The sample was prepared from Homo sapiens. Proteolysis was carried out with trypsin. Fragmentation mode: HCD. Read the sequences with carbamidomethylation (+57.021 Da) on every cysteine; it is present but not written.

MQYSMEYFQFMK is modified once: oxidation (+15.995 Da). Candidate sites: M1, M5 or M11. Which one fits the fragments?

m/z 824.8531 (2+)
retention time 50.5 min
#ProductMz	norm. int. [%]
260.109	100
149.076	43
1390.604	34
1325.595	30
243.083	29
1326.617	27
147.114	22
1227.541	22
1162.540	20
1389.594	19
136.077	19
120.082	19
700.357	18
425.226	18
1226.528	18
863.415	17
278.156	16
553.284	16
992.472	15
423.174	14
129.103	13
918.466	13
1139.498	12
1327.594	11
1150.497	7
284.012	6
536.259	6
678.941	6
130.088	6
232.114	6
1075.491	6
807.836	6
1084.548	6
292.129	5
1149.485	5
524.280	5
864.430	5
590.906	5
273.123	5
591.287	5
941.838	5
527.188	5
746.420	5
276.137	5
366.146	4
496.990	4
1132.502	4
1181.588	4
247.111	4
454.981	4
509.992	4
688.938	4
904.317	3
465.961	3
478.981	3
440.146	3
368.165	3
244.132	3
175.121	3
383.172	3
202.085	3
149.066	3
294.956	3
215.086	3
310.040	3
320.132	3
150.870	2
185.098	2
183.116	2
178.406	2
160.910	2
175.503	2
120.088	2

M5 fits b2 at 260.109, y9 at 1226.528 and y10 at 1389.594; the alternative, M1, fails to. The site that agrees with y3 at 425.226, y5 at 700.357 and y6 at 863.415 is M5 and not M11. Site assignment: M5 (MQYSM(ox)EYFQFMK).

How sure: 99%
Matched peaks:
* 147.114 = y1
* 278.156 = y2
* 425.226 = y3
* 553.284 = y4
* 700.357 = y5
* 863.415 = y6
* 992.472 = y7
* 1139.498 = y8
* 1226.528 = y9
* 1389.594 = y10
* 260.109 = b2
* 423.174 = b3
* 129.103 = y1-18
* 130.088 = y1-17
* 536.259 = y4-17
* 1162.540 = y9-64
* 1325.595 = y10-64
* 243.083 = b2-17
* 232.114 = a2
* 276.137 = internal-FQ
* 292.129 = internal-QY
* 527.188 = internal-YSM(ox)E
* 120.082 = imm(F)
* 136.077 = imm(Y)
* 1227.541 = y9+i